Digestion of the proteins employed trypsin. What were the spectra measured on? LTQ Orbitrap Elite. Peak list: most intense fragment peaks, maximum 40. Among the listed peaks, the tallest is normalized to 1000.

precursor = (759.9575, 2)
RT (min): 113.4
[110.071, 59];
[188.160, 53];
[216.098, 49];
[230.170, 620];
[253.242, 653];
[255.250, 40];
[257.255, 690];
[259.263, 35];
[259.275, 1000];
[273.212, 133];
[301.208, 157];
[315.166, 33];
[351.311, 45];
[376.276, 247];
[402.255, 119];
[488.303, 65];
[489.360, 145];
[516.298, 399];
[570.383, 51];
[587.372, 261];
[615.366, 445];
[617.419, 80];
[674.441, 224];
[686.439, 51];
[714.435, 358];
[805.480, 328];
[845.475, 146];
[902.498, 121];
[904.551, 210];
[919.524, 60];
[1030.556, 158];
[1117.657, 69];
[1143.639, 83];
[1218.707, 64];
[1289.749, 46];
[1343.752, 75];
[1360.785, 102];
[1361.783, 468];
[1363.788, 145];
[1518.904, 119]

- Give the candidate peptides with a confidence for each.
  1. [TMT6plex]-ATNVVMGQLK[TMT6plex] [very strong, 99%]

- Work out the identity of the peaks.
  int TN: 216.098
cleaved tag: 230.170
a1+: 273.212
b1+: 301.208
int TNV: 315.166
y1+: 376.276
b2+: 402.255
a3+: 488.303
y2+: 489.360
b3+: 516.298
a4+: 587.372
b4+: 615.366
y3+: 617.419
y4+: 674.441
a5+: 686.439
b5+: 714.435
y5+: 805.480
b6+: 845.475
b7+: 902.498
y6+: 904.551
b8+: 1030.556
y8+: 1117.657
b9+: 1143.639
y9+: 1218.707
prec+: 1518.904